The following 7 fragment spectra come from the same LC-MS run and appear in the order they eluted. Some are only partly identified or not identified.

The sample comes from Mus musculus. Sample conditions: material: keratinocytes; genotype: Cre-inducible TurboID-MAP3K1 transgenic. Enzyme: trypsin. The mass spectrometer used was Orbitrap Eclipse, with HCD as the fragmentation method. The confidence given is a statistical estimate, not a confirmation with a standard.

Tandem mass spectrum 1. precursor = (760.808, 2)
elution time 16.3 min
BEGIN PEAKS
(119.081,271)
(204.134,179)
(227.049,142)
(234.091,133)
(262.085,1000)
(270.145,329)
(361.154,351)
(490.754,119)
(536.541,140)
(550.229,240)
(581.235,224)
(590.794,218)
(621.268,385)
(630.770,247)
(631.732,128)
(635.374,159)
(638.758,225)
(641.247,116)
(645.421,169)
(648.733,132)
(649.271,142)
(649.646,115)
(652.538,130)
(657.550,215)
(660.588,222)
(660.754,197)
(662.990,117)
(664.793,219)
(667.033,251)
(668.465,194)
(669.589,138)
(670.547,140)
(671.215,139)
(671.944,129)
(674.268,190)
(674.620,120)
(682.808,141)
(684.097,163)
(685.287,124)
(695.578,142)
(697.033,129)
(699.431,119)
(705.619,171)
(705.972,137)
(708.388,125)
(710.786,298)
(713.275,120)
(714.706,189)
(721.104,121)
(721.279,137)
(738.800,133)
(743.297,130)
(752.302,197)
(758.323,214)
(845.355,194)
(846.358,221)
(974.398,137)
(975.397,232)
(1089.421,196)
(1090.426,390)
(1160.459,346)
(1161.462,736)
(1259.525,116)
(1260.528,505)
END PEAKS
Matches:
#1 TC(cam)VADESHAGC(cam)EK(cam) - tentative
#2 TC(cam)VADESHAGC(cam)E(cam)K - speculative
Fragment assignments for the first candidate:
BEGIN PEAKS
(119.081,271) <?>
(204.134,179) <y_1>
(227.049,142) <?>
(234.091,133) <a_2>
(262.085,1000) <b_2>
(270.145,329) <?>
(361.154,351) <b_3>
(490.754,119) <?>
(536.541,140) <?>
(550.229,240) <y_4>
(581.235,224) <?>
(590.794,218) <?>
(621.268,385) <y_5>
(630.770,247) <?>
(631.732,128) <?>
(635.374,159) <?>
(638.758,225) <?>
(641.247,116) <?>
(645.421,169) <?>
(648.733,132) <?>
(649.271,142) <?>
(649.646,115) <?>
(652.538,130) <?>
(657.550,215) <?>
(660.588,222) <?>
(660.754,197) <?>
(662.990,117) <?>
(664.793,219) <?>
(667.033,251) <?>
(668.465,194) <?>
(669.589,138) <?>
(670.547,140) <?>
(671.215,139) <?>
(671.944,129) <?>
(674.268,190) <?>
(674.620,120) <?>
(682.808,141) <?>
(684.097,163) <?>
(685.287,124) <?>
(695.578,142) <?>
(697.033,129) <?>
(699.431,119) <?>
(705.619,171) <?>
(705.972,137) <?>
(708.388,125) <?>
(710.786,298) <?>
(713.275,120) <?>
(714.706,189) <?>
(721.104,121) <?>
(721.279,137) <?>
(738.800,133) <?>
(743.297,130) <?>
(752.302,197) <parent-NH3^2+>
(758.323,214) <y_6>
(845.355,194) <y_7>
(846.358,221) <?>
(974.398,137) <y_8>
(975.397,232) <?>
(1089.421,196) <y_9>
(1090.426,390) <?>
(1160.459,346) <y_10>
(1161.462,736) <?>
(1259.525,116) <y_11>
(1260.528,505) <?>
END PEAKS

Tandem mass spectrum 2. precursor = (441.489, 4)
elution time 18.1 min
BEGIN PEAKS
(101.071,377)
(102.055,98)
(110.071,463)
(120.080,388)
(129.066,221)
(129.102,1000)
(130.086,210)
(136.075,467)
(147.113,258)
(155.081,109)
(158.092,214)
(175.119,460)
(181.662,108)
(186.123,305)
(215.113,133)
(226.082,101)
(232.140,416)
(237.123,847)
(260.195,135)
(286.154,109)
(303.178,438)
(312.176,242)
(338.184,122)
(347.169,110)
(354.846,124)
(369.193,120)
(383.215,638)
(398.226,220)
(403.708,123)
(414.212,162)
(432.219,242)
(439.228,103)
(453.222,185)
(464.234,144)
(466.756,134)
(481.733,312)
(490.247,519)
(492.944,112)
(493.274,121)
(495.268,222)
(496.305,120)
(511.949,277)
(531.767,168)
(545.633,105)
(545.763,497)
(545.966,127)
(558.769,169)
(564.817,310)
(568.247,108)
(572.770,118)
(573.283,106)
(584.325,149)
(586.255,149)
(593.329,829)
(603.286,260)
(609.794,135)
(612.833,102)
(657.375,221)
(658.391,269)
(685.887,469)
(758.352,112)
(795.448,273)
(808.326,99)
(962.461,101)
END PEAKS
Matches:
#1 GATYGKPVH(cam)HGVNQLK - tentative
#2 GATYGK(cam)PVHHGVNQLK - speculative
Fragment assignments for the first candidate:
BEGIN PEAKS
(101.071,377) <a_2>
(102.055,98) <?>
(110.071,463) <immonium H>
(120.080,388) <?>
(129.066,221) <b_2>
(129.102,1000) <y_1-H2O>
(130.086,210) <y_1-NH3>
(136.075,467) <immonium Y>
(147.113,258) <y_1>
(155.081,109) <?>
(158.092,214) <?>
(175.119,460) <?>
(181.662,108) <?>
(186.123,305) <?>
(215.113,133) <?>
(226.082,101) <?>
(232.140,416) <?>
(237.123,847) <?>
(260.195,135) <y_2>
(286.154,109) <?>
(303.178,438) <?>
(312.176,242) <?>
(338.184,122) <?>
(347.169,110) <?>
(354.846,124) <?>
(369.193,120) <b_10^3+>
(383.215,638) <?>
(398.226,220) <y_7^2+>
(403.708,123) <?>
(414.212,162) <?>
(432.219,242) <?>
(439.228,103) <?>
(453.222,185) <?>
(464.234,144) <?>
(466.756,134) <?>
(481.733,312) <?>
(490.247,519) <?>
(492.944,112) <?>
(493.274,121) <?>
(495.268,222) <y_8^2+>
(496.305,120) <?>
(511.949,277) <y_13^3+>
(531.767,168) <?>
(545.633,105) <y_14^3+>
(545.763,497) <?>
(545.966,127) <y_14^3+ 13C>
(558.769,169) <?>
(564.817,310) <?>
(568.247,108) <?>
(572.770,118) <?>
(573.283,106) <b_11-NH3^2+>
(584.325,149) <?>
(586.255,149) <?>
(593.329,829) <y_10^2+>
(603.286,260) <?>
(609.794,135) <?>
(612.833,102) <?>
(657.375,221) <y_11^2+>
(658.391,269) <y_6>
(685.887,469) <y_12^2+>
(758.352,112) <?>
(795.448,273) <y_7>
(808.326,99) <?>
(962.461,101) <?>
END PEAKS

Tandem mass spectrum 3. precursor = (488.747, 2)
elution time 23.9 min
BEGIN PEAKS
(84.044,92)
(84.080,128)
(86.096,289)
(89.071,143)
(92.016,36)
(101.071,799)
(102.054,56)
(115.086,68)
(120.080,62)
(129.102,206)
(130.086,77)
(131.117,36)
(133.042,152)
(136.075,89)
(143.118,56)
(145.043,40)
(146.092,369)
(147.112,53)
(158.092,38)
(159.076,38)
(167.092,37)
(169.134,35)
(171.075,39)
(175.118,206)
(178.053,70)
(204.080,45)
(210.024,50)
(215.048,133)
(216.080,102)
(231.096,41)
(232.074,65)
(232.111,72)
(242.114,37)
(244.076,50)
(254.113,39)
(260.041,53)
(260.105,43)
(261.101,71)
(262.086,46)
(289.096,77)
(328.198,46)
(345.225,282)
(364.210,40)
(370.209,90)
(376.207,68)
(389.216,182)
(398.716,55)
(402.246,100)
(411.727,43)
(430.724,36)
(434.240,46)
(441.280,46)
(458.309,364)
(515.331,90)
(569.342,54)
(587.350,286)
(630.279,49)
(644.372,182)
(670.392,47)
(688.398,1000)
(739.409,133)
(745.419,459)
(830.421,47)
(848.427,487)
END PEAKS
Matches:
#1 (cam)-AC(cam)TELGIR - fair
Fragment assignments:
BEGIN PEAKS
(84.044,92) <immonium E-H2O>
(84.080,128) <?>
(86.096,289) <immonium L/I>
(89.071,143) <?>
(92.016,36) <?>
(101.071,799) <a_1>
(102.054,56) <immonium E>
(115.086,68) <?>
(120.080,62) <?>
(129.102,206) <?>
(130.086,77) <?>
(131.117,36) <?>
(133.042,152) <immonium C(cam)>
(136.075,89) <?>
(143.118,56) <?>
(145.043,40) <?>
(146.092,369) <?>
(147.112,53) <?>
(158.092,38) <y_1-NH3>
(159.076,38) <?>
(167.092,37) <?>
(169.134,35) <?>
(171.075,39) <?>
(175.118,206) <y_1>
(178.053,70) <?>
(204.080,45) <?>
(210.024,50) <?>
(215.048,133) <?>
(216.080,102) <?>
(231.096,41) <int. TE>
(232.074,65) <?>
(232.111,72) <?>
(242.114,37) <?>
(244.076,50) <int. C(cam)T-H2O>
(254.113,39) <?>
(260.041,53) <?>
(260.105,43) <?>
(261.101,71) <a_2>
(262.086,46) <int. C(cam)T>
(289.096,77) <b_2>
(328.198,46) <y_3-NH3>
(345.225,282) <y_3>
(364.210,40) <?>
(370.209,90) <?>
(376.207,68) <?>
(389.216,182) <?>
(398.716,55) <?>
(402.246,100) <?>
(411.727,43) <?>
(430.724,36) <?>
(434.240,46) <?>
(441.280,46) <y_4-NH3>
(458.309,364) <y_4>
(515.331,90) <?>
(569.342,54) <y_5-H2O>
(587.350,286) <y_5>
(630.279,49) <?>
(644.372,182) <?>
(670.392,47) <y_6-H2O>
(688.398,1000) <y_6>
(739.409,133) <?>
(745.419,459) <?>
(830.421,47) <y_7-H2O>
(848.427,487) <y_7>
END PEAKS

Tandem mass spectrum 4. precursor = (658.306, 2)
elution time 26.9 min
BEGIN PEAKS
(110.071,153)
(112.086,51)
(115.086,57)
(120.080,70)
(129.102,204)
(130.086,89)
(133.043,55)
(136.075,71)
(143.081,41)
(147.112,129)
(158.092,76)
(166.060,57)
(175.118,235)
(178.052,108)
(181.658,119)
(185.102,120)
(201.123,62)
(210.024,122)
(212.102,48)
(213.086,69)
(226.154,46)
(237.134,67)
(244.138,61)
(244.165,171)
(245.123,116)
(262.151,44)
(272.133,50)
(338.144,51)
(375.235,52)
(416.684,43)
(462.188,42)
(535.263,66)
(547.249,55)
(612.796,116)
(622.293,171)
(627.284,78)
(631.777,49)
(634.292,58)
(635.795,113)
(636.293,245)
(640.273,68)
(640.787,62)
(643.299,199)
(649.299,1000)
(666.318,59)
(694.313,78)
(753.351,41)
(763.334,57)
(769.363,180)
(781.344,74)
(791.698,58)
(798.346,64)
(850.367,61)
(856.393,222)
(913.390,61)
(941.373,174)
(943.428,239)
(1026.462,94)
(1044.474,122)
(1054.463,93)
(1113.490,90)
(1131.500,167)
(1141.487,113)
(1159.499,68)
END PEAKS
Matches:
#1 (fo)-RSTSSFSC(cam)LSR - good
Elemental formula: C52H86N18O20S
Residues the ladder does not order: none
Fragment assignments:
BEGIN PEAKS
(110.071,153) <?>
(112.086,51) <immonium R-NH3>
(115.086,57) <?>
(120.080,70) <immonium F>
(129.102,204) <?>
(130.086,89) <?>
(133.043,55) <immonium C(cam)>
(136.075,71) <?>
(143.081,41) <?>
(147.112,129) <?>
(158.092,76) <y_1-NH3>
(166.060,57) <?>
(175.118,235) <y_1>
(178.052,108) <?>
(181.658,119) <?>
(185.102,120) <b_1>
(201.123,62) <int. LS>
(210.024,122) <?>
(212.102,48) <?>
(213.086,69) <?>
(226.154,46) <?>
(237.134,67) <?>
(244.138,61) <a_2>
(244.165,171) <?>
(245.123,116) <y_2-NH3>
(262.151,44) <y_2>
(272.133,50) <b_2>
(338.144,51) <?>
(375.235,52) <y_3>
(416.684,43) <?>
(462.188,42) <b_8-H2O^2+>
(535.263,66) <y_4>
(547.249,55) <b_5>
(612.796,116) <?>
(622.293,171) <y_5>
(627.284,78) <?>
(631.777,49) <?>
(634.292,58) <?>
(635.795,113) <?>
(636.293,245) <?>
(640.273,68) <?>
(640.787,62) <?>
(643.299,199) <?>
(649.299,1000) <parent-H2O^2+>
(666.318,59) <a_6>
(694.313,78) <b_6>
(753.351,41) <a_7>
(763.334,57) <b_7-H2O>
(769.363,180) <y_6>
(781.344,74) <b_7>
(791.698,58) <?>
(798.346,64) <?>
(850.367,61) <?>
(856.393,222) <y_7>
(913.390,61) <?>
(941.373,174) <b_8>
(943.428,239) <y_8>
(1026.462,94) <y_9-H2O>
(1044.474,122) <y_9>
(1054.463,93) <b_9>
(1113.490,90) <y_10-H2O>
(1131.500,167) <y_10>
(1141.487,113) <b_10>
(1159.499,68) <?>
END PEAKS

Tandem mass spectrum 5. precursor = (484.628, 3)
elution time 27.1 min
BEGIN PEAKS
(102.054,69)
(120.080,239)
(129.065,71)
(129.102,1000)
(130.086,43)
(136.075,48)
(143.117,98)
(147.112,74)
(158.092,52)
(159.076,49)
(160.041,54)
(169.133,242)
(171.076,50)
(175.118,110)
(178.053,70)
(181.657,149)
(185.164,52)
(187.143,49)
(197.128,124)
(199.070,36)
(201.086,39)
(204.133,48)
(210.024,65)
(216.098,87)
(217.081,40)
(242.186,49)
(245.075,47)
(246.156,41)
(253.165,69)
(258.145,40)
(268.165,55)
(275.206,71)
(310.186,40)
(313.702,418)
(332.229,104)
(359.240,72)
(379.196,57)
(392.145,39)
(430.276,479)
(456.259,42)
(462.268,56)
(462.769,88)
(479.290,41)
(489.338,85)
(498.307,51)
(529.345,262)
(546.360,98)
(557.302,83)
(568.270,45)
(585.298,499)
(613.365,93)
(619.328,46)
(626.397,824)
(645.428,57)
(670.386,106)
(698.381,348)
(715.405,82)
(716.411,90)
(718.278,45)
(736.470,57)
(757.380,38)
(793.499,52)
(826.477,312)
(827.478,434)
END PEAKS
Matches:
#1 (cam)-LREELKPVALAR - tentative
#2 LRE(cam)ELKPVALAR - speculative
Fragment assignments for the first candidate:
BEGIN PEAKS
(102.054,69) <immonium E>
(120.080,239) <?>
(129.065,71) <?>
(129.102,1000) <?>
(130.086,43) <?>
(136.075,48) <?>
(143.117,98) <a_1>
(147.112,74) <?>
(158.092,52) <y_1-NH3>
(159.076,49) <?>
(160.041,54) <?>
(169.133,242) <int. PV-CO>
(171.076,50) <?>
(175.118,110) <y_1>
(178.053,70) <?>
(181.657,149) <?>
(185.164,52) <?>
(187.143,49) <?>
(197.128,124) <int. PV>
(199.070,36) <?>
(201.086,39) <?>
(204.133,48) <?>
(210.024,65) <?>
(216.098,87) <?>
(217.081,40) <?>
(242.186,49) <int. LK>
(245.075,47) <?>
(246.156,41) <y_2>
(253.165,69) <?>
(258.145,40) <?>
(268.165,55) <int. PVA>
(275.206,71) <?>
(310.186,40) <b_2-NH3>
(313.702,418) <y_6^2+>
(332.229,104) <?>
(359.240,72) <y_3>
(379.196,57) <?>
(392.145,39) <?>
(430.276,479) <y_4>
(456.259,42) <b_3>
(462.268,56) <b_7^2+>
(462.769,88) <?>
(479.290,41) <?>
(489.338,85) <?>
(498.307,51) <?>
(529.345,262) <y_5>
(546.360,98) <?>
(557.302,83) <a_4>
(568.270,45) <b_4-NH3>
(585.298,499) <b_4>
(613.365,93) <?>
(619.328,46) <?>
(626.397,824) <y_6>
(645.428,57) <?>
(670.386,106) <a_5>
(698.381,348) <b_5>
(715.405,82) <?>
(716.411,90) <?>
(718.278,45) <?>
(736.470,57) <?>
(757.380,38) <?>
(793.499,52) <?>
(826.477,312) <b_6>
(827.478,434) <?>
END PEAKS

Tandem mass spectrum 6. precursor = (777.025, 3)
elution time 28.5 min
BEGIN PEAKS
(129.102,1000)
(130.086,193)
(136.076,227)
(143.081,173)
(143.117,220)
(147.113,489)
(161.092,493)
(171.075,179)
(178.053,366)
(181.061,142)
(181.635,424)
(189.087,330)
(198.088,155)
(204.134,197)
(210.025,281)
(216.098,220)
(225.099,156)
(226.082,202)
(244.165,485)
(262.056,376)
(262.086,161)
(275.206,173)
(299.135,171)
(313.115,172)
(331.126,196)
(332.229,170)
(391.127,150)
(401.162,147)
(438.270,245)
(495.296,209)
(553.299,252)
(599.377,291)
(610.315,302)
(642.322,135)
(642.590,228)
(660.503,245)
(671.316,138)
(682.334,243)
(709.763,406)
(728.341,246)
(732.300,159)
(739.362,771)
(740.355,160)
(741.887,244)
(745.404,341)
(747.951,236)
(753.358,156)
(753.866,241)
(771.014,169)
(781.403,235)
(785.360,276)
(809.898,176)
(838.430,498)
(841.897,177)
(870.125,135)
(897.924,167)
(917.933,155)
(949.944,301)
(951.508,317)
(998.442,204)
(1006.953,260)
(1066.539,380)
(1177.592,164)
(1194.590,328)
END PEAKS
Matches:
#1 TSQNSELNNM(ox)QDLVED(cam)YKK - tentative
#2 TSQNSELNNM(ox)QDLVE(cam)DYKK - speculative
#3 TSQNSELNNM(ox)QDLVEDYK(cam)K - speculative
Fragment assignments for the first candidate:
BEGIN PEAKS
(129.102,1000) <y_1-H2O>
(130.086,193) <y_1-NH3>
(136.076,227) <immonium Y>
(143.081,173) <?>
(143.117,220) <?>
(147.113,489) <y_1>
(161.092,493) <a_2>
(171.075,179) <b_2-H2O>
(178.053,366) <?>
(181.061,142) <?>
(181.635,424) <?>
(189.087,330) <b_2>
(198.088,155) <int. SQ-H2O>
(204.134,197) <?>
(210.025,281) <?>
(216.098,220) <int. SQ>
(225.099,156) <?>
(226.082,202) <?>
(244.165,485) <?>
(262.056,376) <?>
(262.086,161) <int. NM(ox)>
(275.206,173) <y_2>
(299.135,171) <b_3-H2O>
(313.115,172) <int. NSE-H2O>
(331.126,196) <int. NSE>
(332.229,170) <?>
(391.127,150) <int. M(ox)QD>
(401.162,147) <int. VED(cam)>
(438.270,245) <y_3>
(495.296,209) <?>
(553.299,252) <?>
(599.377,291) <?>
(610.315,302) <y_4>
(642.322,135) <?>
(642.590,228) <?>
(660.503,245) <?>
(671.316,138) <y_10^2+>
(682.334,243) <?>
(709.763,406) <?>
(728.341,246) <y_11^2+>
(732.300,159) <?>
(739.362,771) <y_5>
(740.355,160) <?>
(741.887,244) <?>
(745.404,341) <?>
(747.951,236) <?>
(753.358,156) <y_12-CH4SO^2+>
(753.866,241) <y_12-CH4SO^2+ 13C>
(771.014,169) <parent-H2O^3+>
(781.403,235) <?>
(785.360,276) <y_12^2+>
(809.898,176) <?>
(838.430,498) <y_6>
(841.897,177) <y_13^2+>
(870.125,135) <?>
(897.924,167) <y_14-NH3^2+>
(917.933,155) <?>
(949.944,301) <y_15^2+>
(951.508,317) <y_7>
(998.442,204) <y_16-NH3^2+>
(1006.953,260) <y_16^2+>
(1066.539,380) <y_8>
(1177.592,164) <?>
(1194.590,328) <y_9>
END PEAKS

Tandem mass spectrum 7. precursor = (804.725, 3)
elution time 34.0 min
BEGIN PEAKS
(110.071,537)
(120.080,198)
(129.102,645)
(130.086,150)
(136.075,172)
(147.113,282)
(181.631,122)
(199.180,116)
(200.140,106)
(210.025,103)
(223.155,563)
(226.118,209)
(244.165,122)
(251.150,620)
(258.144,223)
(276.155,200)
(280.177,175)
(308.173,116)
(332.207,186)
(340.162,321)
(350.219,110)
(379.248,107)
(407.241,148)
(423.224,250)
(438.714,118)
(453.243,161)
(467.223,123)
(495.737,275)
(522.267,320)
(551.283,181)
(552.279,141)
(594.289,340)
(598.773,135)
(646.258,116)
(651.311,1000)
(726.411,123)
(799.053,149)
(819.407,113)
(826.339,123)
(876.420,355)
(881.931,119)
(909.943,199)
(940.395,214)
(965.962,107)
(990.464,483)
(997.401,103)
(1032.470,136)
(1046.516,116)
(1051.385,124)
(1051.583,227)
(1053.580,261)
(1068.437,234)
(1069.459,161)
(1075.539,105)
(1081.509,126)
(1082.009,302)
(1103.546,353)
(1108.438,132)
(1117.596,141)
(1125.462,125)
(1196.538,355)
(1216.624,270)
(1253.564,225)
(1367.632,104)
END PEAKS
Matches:
#1 HLVD(cam)EPQNLIKQNC(cam)DQFEK - fair
Fragment assignments:
BEGIN PEAKS
(110.071,537) <immonium H>
(120.080,198) <immonium F>
(129.102,645) <y_1-H2O>
(130.086,150) <y_1-NH3>
(136.075,172) <?>
(147.113,282) <y_1>
(181.631,122) <?>
(199.180,116) <?>
(200.140,106) <?>
(210.025,103) <?>
(223.155,563) <a_2>
(226.118,209) <int. PQ>
(244.165,122) <?>
(251.150,620) <b_2>
(258.144,223) <y_2-H2O>
(276.155,200) <y_2>
(280.177,175) <?>
(308.173,116) <?>
(332.207,186) <b_3-H2O>
(340.162,321) <int. PQN>
(350.219,110) <b_3>
(379.248,107) <?>
(407.241,148) <?>
(423.224,250) <y_3>
(438.714,118) <b_7^2+>
(453.243,161) <int. PQNL>
(467.223,123) <?>
(495.737,275) <b_8^2+>
(522.267,320) <b_4>
(551.283,181) <y_4>
(552.279,141) <b_9^2+>
(594.289,340) <?>
(598.773,135) <y_9^2+>
(646.258,116) <?>
(651.311,1000) <b_5>
(726.411,123) <?>
(799.053,149) <parent-NH3^3+>
(819.407,113) <?>
(826.339,123) <y_6>
(876.420,355) <b_7>
(881.931,119) <?>
(909.943,199) <?>
(940.395,214) <?>
(965.962,107) <?>
(990.464,483) <b_8>
(997.401,103) <?>
(1032.470,136) <?>
(1046.516,116) <?>
(1051.385,124) <?>
(1051.583,227) <?>
(1053.580,261) <?>
(1068.437,234) <y_8>
(1069.459,161) <?>
(1075.539,105) <?>
(1081.509,126) <y_17^2+>
(1082.009,302) <y_17^2+ 13C>
(1103.546,353) <b_9>
(1108.438,132) <?>
(1117.596,141) <?>
(1125.462,125) <?>
(1196.538,355) <y_9>
(1216.624,270) <b_10>
(1253.564,225) <?>
(1367.632,104) <?>
END PEAKS